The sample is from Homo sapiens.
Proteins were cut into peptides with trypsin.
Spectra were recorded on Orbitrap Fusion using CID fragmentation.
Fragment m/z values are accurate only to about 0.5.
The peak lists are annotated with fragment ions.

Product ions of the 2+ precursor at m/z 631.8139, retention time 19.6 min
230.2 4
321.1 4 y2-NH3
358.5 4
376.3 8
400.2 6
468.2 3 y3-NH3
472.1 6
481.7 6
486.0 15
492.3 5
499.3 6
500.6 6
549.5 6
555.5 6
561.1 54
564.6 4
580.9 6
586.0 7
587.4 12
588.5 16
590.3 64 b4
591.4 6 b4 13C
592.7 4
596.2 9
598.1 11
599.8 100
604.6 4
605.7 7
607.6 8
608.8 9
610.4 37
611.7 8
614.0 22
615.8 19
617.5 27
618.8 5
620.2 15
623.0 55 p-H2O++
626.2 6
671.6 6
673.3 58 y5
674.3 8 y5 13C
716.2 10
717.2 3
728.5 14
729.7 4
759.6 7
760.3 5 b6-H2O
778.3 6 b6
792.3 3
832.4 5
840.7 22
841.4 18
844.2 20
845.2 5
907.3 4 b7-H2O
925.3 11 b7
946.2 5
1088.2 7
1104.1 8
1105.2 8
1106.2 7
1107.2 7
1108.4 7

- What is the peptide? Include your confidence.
  [TMT6plex]-SGTDTSFYR (confidence 98%)

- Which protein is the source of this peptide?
  von Willebrand factor A domain-containing protein 8 (VWA8, A3KMH1), residues 1395 to 1403.

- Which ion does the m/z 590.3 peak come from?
  m/z 590.3 represents b4, namely the first 4 residues (SGTD), charge 1+.